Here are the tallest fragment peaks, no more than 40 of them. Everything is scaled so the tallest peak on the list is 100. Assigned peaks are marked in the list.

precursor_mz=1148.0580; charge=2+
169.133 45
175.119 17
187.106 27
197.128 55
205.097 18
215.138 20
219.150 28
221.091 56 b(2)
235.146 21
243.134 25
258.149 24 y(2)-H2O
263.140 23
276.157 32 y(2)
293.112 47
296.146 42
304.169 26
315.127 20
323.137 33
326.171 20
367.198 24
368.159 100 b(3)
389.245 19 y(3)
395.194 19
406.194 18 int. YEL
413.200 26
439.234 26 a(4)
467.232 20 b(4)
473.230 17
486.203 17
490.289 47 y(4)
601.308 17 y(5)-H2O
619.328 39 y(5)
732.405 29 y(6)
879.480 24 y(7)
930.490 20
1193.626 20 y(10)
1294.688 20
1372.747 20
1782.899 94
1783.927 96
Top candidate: YGFVYELETGEQFLETIEK - 0.99
Modified residues: none; Error: +0.9 ppm; Matched intensity: 36%; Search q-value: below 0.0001; Species: Mus musculus; Residues the ladder does not order: Y1-G2, Y5-T9, G10-Q12, E18-K19

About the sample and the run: The sample derives from Mus musculus. Recorded for this sample: strain: C57BL/6J; material: retina; extract: global proteome (no glycan enrichment). The digestion used trypsin. Instrument | LTQ Orbitrap Velos.